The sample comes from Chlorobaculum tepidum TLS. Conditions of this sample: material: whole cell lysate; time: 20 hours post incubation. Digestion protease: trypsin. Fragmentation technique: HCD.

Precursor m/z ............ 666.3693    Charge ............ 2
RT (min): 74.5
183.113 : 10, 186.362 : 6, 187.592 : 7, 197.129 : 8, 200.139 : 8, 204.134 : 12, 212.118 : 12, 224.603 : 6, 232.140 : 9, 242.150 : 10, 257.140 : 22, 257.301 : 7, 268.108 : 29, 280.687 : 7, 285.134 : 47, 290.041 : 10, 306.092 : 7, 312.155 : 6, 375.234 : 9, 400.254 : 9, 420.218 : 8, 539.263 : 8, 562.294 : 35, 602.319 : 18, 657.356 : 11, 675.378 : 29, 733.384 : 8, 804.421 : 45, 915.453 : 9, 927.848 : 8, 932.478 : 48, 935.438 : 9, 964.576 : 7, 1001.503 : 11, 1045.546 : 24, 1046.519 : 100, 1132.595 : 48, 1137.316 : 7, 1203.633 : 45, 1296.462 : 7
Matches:
  KASLQEIAASTGR (prob. 0.99)
Calculated mass: 1330.7205 Da
Error: +2.7 ppm
Matched intensity: 47%
Source protein: ROK family protein (CT0008, Q8KGG0)
Organism: Chlorobaculum tepidum
Neutral mass: 1330.724 Da
Stretches of unproven order: S3-L4, S10-T11, G12-R13
Fragment matches: b2-NH3 = 183.113; b2 = 200.139; y2 = 232.140; internal-LQ = 242.150; b4 = 400.254; y4 = 420.218; y6 = 562.294; y12^2+ = 602.319; b6 = 657.356; y7 = 675.378; y8 = 804.421; y9-NH3 = 915.453; y9 = 932.478; y11 = 1132.595; y12 = 1203.633